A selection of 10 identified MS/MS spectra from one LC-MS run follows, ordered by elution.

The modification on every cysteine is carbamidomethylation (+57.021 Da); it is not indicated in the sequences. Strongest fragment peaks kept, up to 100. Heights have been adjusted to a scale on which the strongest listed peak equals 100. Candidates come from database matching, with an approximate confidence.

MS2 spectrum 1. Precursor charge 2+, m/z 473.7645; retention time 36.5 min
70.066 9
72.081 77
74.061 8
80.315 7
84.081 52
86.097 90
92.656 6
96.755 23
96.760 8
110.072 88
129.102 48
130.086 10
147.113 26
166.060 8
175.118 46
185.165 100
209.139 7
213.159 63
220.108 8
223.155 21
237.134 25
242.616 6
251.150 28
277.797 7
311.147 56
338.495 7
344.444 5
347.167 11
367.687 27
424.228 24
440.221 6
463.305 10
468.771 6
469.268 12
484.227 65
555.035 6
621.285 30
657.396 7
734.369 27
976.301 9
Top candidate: VILHHGDR - 99%
Explained intensity: 71%
Fragment matches: 72.081 imm(V); 86.097 imm(L/I); 110.072 imm(H); 175.118 y1; 185.165 a2; 213.159 b2; 223.155 LH-CO internal; 242.616 y4(2+); 251.150 LH internal; 311.147 y5(2+); 347.167 y3; 367.687 y6(2+); 424.228 y7(2+); 463.305 b4; 484.227 y4; 621.285 y5; 734.369 y6

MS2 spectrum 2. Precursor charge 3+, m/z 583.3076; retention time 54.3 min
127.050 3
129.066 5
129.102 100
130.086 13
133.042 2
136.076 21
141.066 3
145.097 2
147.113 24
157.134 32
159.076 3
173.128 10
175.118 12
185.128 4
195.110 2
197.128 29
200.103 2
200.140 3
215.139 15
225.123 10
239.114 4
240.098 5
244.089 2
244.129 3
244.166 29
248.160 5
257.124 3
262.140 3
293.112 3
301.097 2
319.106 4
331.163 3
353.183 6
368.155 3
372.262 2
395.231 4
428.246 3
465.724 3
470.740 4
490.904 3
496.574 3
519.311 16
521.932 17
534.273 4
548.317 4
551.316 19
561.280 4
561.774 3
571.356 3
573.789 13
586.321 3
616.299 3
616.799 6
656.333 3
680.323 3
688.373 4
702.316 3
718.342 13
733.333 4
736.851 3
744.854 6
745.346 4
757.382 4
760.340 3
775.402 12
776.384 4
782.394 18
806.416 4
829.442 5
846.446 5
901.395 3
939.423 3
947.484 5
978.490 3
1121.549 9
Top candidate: AIKDAQSSTASHGVFTK - 90%
Explained intensity: 46%
Fragment matches: 129.102 y1-H2O; 130.086 y1-NH3; 147.113 y1; 157.134 a2; 185.128 b2; 248.160 y2; 395.231 y3; 428.246 b4; 551.316 y5; 561.280 y11(2+); 616.299 y12-H2O(2+); 616.799 y12-NH3(2+); 688.373 y6; 718.342 y14(2+); 775.402 y7; 782.394 y15(2+); 846.446 y8; 947.484 y9; 1121.549 y11

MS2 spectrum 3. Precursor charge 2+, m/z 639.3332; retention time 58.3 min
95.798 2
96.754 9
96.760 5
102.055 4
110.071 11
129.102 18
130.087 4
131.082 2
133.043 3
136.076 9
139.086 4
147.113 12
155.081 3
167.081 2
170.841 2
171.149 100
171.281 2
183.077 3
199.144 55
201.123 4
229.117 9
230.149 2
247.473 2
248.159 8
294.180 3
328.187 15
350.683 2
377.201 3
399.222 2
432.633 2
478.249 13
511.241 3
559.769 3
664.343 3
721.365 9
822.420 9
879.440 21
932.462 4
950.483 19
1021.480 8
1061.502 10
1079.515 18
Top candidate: VVEAGTGSVTETK - 99%
Explained intensity: 81%
Fragment matches: 102.055 imm(E); 129.102 y1-H2O; 130.087 y1-NH3; 147.113 y1; 171.149 a2; 199.144 b2; 201.123 VT internal; 229.117 VE internal; 230.149 y2-H2O; 248.159 y2; 328.187 b3; 377.201 y3; 399.222 b4; 478.249 y4; 664.343 y6; 721.365 y7; 822.420 y8; 879.440 y9; 932.462 y10-H2O; 950.483 y10; 1061.502 y11-H2O; 1079.515 y11

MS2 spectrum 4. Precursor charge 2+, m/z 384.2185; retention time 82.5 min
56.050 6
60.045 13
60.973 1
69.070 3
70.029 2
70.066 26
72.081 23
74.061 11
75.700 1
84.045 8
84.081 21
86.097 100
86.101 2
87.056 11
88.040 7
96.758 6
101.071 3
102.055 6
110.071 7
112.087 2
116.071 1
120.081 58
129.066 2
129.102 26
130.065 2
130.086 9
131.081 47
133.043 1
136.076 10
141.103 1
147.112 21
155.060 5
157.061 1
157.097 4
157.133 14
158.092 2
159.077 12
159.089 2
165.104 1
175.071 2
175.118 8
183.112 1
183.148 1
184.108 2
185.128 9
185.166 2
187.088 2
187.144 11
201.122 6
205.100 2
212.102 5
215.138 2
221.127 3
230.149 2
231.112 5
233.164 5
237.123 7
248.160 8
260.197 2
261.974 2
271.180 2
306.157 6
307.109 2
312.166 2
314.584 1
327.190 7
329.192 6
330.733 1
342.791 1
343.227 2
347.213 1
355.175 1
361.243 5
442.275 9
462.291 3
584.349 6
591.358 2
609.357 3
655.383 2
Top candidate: SAFTLTK - 98%
Explained intensity: 56%
Fragment matches: 60.045 a1; 74.061 imm(T); 84.081 imm(K-NH3); 86.097 imm(L/I); 120.081 imm(F); 129.102 y1-H2O; 130.086 y1-NH3; 131.081 a2; 147.112 y1; 159.077 b2; 187.144 TL-CO internal; 215.138 TL internal; 230.149 y2-H2O; 248.160 y2; 361.243 y3; 462.291 y4; 609.357 y5
Probably co-isolated: IAAAIPGR, 2+, precursor 384.74. Ions: 175.118 y1; 185.128 b2; 329.192 y3; 442.275 y4; 584.349 y6; 655.383 y7

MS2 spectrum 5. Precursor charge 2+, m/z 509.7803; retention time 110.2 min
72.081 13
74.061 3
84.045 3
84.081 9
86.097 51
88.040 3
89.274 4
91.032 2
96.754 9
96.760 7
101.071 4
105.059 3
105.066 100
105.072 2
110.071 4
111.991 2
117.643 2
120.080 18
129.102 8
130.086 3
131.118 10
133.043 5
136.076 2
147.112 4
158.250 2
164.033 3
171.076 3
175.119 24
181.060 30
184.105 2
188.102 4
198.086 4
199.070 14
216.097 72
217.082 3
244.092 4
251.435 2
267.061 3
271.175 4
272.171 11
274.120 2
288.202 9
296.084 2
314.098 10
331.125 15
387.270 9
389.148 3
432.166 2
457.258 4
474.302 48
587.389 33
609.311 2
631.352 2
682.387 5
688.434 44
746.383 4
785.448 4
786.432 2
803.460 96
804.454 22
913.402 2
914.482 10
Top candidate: SQDTLSVIR - 99%
Explained intensity: 61%
Fragment matches: 72.081 imm(V); 74.061 imm(T); 84.045 imm(Q-NH3); 86.097 imm(L/I); 88.040 imm(D); 101.071 imm(Q); 175.119 y1; 188.102 a2; 198.086 b2-H2O; 199.070 b2-NH3; 216.097 b2; 217.082 DT internal; 244.092 QD internal; 271.175 y2-NH3; 288.202 y2; 314.098 b3-NH3; 331.125 b3; 387.270 y3; 457.258 y8-H2O(2+); 474.302 y4; 587.389 y5; 688.434 y6; 785.448 y7-H2O; 786.432 y7-NH3; 803.460 y7

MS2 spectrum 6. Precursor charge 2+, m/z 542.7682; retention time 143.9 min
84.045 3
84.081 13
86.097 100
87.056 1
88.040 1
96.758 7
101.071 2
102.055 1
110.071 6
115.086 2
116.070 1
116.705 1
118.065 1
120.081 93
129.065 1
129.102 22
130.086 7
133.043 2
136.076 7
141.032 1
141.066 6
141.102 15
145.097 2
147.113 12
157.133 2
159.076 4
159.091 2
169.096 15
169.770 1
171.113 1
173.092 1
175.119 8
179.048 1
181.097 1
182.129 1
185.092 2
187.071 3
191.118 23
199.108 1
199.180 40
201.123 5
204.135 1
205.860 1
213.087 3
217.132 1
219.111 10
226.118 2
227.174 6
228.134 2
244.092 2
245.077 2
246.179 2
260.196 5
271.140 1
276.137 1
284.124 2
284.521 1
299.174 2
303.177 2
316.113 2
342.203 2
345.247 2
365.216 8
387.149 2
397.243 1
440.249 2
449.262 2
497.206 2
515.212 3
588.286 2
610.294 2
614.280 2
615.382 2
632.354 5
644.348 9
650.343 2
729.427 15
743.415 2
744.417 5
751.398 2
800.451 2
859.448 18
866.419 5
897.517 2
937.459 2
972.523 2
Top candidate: FADTFNEIK - 99%
Explained intensity: 55%
Fragment matches: 84.045 imm(E-H2O); 84.081 imm(K-NH3); 86.097 imm(L/I); 87.056 imm(N); 88.040 imm(D); 102.055 imm(E); 120.081 imm(F); 129.102 y1-H2O; 130.086 y1-NH3; 147.113 y1; 159.076 AD-CO internal; 187.071 AD internal; 191.118 a2; 219.111 b2; 244.092 NE internal; 260.196 y2; 650.343 y5; 751.398 y6; 866.419 y7; 937.459 y8
Probably co-isolated: LLDEAAQVVK, 2+, precursor 543.31. Ions: 227.174 b2; 246.179 y2; 342.203 b3; 345.247 y3; 615.382 y6; 744.417 y7; 859.448 y8

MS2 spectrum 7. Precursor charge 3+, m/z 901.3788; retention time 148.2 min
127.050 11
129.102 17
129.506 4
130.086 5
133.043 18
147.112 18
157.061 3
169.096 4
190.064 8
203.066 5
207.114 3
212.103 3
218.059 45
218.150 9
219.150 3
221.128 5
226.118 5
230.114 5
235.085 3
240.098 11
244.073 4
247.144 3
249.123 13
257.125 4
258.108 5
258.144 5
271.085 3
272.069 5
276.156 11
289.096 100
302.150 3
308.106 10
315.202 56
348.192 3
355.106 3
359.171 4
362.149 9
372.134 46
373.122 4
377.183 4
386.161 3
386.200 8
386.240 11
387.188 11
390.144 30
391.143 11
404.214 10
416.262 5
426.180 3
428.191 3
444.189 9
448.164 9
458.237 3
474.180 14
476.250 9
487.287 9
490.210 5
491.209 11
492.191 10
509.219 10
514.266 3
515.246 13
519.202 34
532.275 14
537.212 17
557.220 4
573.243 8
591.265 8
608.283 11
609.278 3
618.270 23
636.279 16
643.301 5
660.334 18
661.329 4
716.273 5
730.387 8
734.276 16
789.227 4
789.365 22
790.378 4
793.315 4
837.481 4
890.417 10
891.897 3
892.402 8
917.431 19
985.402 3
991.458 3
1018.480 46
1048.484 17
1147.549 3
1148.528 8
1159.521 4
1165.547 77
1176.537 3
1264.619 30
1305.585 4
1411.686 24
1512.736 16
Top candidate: SDENKCPATCSFEQGTCGWTAPAK - 99%
Explained intensity: 18%
Fragment matches: 129.102 y1-H2O; 130.086 y1-NH3; 133.043 imm(C(cam)); 147.112 y1; 203.066 b2; 218.150 y2; 315.202 y3; 386.240 y4; 487.287 y5; 557.220 b5-NH3; 730.387 y7; 734.276 b6; 890.417 y8; 985.402 b9-H2O; 991.458 y9; 1048.484 y10; 1159.521 y11-NH3; 1176.537 y11; 1305.585 y12
Probably co-isolated: CGATFVFTQEQQQEK, 2+, precursor 900.91. Ions: 218.059 b2; 276.156 y2; 289.096 b3; 390.144 b4; 404.214 y3; 532.275 y4; 537.212 b5; 636.279 b6; 660.334 y5; 917.431 y7; 1018.480 y8; 1165.547 y9; 1264.619 y10; 1411.686 y11; 1512.736 y12

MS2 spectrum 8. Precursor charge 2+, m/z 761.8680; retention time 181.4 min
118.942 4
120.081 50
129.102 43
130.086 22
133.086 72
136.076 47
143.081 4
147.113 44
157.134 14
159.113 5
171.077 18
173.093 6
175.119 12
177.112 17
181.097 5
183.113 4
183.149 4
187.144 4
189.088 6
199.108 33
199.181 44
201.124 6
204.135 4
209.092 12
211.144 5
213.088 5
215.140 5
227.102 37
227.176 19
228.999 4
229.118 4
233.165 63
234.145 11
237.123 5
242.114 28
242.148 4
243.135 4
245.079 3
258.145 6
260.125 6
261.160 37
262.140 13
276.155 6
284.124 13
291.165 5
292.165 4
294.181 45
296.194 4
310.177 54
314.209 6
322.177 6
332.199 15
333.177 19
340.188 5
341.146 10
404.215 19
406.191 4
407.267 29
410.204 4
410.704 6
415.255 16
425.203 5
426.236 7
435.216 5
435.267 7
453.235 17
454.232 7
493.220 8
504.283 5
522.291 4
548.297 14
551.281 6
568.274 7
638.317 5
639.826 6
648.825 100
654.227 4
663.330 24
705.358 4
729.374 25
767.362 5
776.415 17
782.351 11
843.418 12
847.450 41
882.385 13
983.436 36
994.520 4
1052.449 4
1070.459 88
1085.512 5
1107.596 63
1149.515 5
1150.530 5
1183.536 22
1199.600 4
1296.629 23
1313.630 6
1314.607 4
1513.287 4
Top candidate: EPLLSTDESFAADK - 99%
Explained intensity: 39%
Fragment matches: 120.081 imm(F); 129.102 y1-H2O; 130.086 y1-NH3; 147.113 y1; 199.108 a2; 209.092 b2-H2O; 227.102 b2; 262.140 y2; 296.194 LLS-H2O internal; 314.209 LLS internal; 322.177 b3-H2O; 333.177 y3; 340.188 b3; 404.215 y4; 415.255 LLST internal; 435.267 b4-H2O; 522.291 b5-H2O; 551.281 y5; 638.317 y6; 648.825 y12(2+); 767.362 y7; 882.385 y8; 983.436 y9; 1052.449 y10-H2O; 1070.459 y10; 1183.536 y11; 1296.629 y12

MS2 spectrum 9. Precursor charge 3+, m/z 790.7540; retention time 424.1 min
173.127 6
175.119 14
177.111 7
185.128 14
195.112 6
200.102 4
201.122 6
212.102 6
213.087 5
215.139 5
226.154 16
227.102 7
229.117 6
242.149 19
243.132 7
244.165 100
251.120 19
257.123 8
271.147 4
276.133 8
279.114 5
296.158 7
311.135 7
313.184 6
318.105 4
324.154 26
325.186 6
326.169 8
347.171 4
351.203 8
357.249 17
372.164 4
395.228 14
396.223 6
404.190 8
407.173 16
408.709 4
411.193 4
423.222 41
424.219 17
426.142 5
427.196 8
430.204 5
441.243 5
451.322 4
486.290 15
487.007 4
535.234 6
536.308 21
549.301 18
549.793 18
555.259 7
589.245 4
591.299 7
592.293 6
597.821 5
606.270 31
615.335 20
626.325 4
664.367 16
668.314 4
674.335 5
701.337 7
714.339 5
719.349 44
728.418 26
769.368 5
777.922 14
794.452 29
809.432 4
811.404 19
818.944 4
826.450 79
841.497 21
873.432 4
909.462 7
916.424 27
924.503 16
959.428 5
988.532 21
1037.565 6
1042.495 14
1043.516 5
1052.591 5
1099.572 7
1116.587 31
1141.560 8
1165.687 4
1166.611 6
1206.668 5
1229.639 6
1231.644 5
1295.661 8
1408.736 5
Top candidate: MFQQALPPEVIQM(+15.99)IIEELPK - 99%
Explained intensity: 70%
Fragment matches: 185.128 AL internal; 195.112 PP internal; 200.102 QA internal; 201.122 EV-CO internal; 215.139 IE-CO internal; 226.154 y2-H2O; 227.102 PE internal; 229.117 EV internal; 242.149 IQ internal; 243.132 IE internal; 244.165 y2; 251.120 a2; 257.123 QQ internal; 276.133 FQ internal; 279.114 b2; 313.184 QAL internal; 324.154 PPE internal; 326.169 PEV internal; 357.249 y3; 404.190 FQQ internal; 407.173 b3; 423.222 PPEV internal; 441.243 QQAL internal; 486.290 y4; 535.234 b4; 536.308 PPEVI internal; 549.793 y9-H2O(2+); 589.245 b5-NH3; 606.270 b5; 615.335 y5; 664.367 PPEVIQ internal; 701.337 b6-H2O; 719.349 b6; 728.418 y6; 777.922 y13(2+); 794.452 y14-CH4SO(2+); 826.450 y14(2+); 841.497 y7; 988.532 y8; 1037.565 y18-H2O(2+); 1042.495 b9; 1052.591 y9-CH4SO; 1099.572 y9-NH3; 1116.587 y9; 1141.560 b10

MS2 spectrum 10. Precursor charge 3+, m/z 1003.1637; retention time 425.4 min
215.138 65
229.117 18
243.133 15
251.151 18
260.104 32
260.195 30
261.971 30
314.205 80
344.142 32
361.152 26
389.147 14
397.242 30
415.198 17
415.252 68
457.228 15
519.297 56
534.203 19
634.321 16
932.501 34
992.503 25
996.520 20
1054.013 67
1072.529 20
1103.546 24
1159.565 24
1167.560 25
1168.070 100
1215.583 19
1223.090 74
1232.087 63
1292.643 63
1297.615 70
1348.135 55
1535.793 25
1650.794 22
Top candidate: SLLTMQEVDDLLDELSNVTKEDMQLK - 90%
Explained intensity: 42%
Fragment matches: 260.195 y2; 314.205 b3; 344.142 EVD internal; 361.152 TMQ internal; 389.147 MQE internal; 397.242 b4-H2O; 415.252 b4; 457.228 DDLL internal; 519.297 y4; 634.321 y5; 992.503 y8; 1167.560 y20(2+); 1223.090 y21-NH3(2+); 1292.643 y11

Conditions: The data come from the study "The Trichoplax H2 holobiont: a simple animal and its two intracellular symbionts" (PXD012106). Derived from Trichoplax sp. H2. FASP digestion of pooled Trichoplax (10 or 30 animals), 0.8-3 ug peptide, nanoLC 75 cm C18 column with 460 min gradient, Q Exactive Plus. Sample conditions: material: whole animals. The proteins had been digested by trypsin. The fragments were produced by HCD.